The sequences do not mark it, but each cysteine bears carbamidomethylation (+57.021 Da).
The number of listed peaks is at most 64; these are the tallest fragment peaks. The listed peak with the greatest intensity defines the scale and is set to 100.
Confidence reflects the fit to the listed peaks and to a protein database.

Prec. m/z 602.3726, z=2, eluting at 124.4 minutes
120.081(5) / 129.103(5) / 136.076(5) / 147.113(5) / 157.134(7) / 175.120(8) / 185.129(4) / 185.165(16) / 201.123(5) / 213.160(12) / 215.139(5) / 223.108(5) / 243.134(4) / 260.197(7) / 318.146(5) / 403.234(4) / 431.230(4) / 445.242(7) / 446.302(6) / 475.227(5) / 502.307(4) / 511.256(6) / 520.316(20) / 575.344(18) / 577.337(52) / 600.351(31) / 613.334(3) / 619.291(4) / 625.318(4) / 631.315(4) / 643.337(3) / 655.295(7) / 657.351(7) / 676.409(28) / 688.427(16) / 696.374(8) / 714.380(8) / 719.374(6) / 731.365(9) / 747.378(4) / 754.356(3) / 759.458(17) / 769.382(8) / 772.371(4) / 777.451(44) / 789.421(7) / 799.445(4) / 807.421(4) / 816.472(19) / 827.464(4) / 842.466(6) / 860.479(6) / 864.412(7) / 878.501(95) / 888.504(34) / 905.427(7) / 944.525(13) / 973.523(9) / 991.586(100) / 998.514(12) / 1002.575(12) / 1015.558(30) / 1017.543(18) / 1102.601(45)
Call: VIITTVGPYLK (confident)
Chemical formula: C58H98N12O15; Precursor mass error: +2.6 ppm; Share of listed intensity explained: 47%; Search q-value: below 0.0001; Protein's organism: Toxoplasma gondii; Order taken from the database: V1-I2, P8-Y9
Annotated peaks:
* 991.586 = y9
* 878.501 = y8
* 577.337 = y5
* 777.451 = y7
* 676.409 = y6
* 520.316 = y4
* 185.165 = a2
* 213.160 = b2
* 260.197 = y2
* 318.146 = int GPY
* 129.103 = y1-H2O
* 201.123 = int TV
* 136.076 = immonium Y
* 215.139 = int IT
* 147.113 = y1
* 431.230 = int GPYL
* 502.307 = y4-H2O

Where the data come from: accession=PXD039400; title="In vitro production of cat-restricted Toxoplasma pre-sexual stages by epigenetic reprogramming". Species listed for the study: Homo sapiens and Toxoplasma gondii RH. Sample conditions: strain: RH AP2XII-1 mAID / AP2XI-2 mAID; material: infected human foreskin fibroblast cells; genotype: AP2XII-1 and AP2XI-2 conditional double knockdown (auxin-inducible degron); treatment: indole-3-acetic acid (AP2 depletion); time: 48 h; medium: DMEM with 10% fetal bovine serum. The enzyme used for digestion was trypsin. Analysis was carried out on Q Exactive HF.